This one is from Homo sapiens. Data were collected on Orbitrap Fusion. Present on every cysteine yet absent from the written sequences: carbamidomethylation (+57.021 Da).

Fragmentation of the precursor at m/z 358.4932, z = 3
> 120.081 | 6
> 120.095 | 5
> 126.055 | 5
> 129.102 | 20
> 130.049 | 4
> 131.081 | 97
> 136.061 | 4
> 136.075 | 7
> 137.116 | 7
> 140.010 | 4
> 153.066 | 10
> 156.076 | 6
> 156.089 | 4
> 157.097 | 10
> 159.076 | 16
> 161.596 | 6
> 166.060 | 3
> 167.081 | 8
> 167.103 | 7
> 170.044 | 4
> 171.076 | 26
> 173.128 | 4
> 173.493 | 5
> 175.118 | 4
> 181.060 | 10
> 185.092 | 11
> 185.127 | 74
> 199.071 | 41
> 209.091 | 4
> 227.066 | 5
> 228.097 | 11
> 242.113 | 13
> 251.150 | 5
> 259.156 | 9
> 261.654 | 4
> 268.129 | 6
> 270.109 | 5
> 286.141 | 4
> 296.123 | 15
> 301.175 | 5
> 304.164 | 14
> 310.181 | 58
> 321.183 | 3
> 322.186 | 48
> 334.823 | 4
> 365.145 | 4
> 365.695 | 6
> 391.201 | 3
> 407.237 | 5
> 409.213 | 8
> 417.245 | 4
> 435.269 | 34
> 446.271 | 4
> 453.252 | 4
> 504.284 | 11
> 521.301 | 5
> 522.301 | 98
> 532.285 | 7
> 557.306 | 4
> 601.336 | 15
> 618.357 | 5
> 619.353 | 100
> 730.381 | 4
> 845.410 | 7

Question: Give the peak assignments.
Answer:
| m/z | ion |
|---|---|
| 131.081 | a2+ |
| 157.097 | internal PS-CO |
| 159.076 | b2+ |
| 161.596 | y2++ |
| 167.081 | internal PS-H2O |
| 185.092 | internal PS |
| 185.127 | y1+ |
| 228.097 | b3-H3PO4+ |
| 251.150 | internal LH |
| 261.654 | y4++ |
| 301.175 | y5-H2O++ |
| 310.181 | y5++ |
| 322.186 | y2+ |
| 365.695 | y6-H2O++ |
| 409.213 | y7-H3PO4++ |
| 435.269 | y3+ |
| 504.284 | y4-H2O+ |
| 522.301 | y4+ |
| 619.353 | y5+ |
| 730.381 | y6-H2O+ |

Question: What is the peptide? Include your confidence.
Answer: SAS[Phospho]EPSLHR[Label:13C(6)15N(4)]
Conf.: 98%
Close rivals: none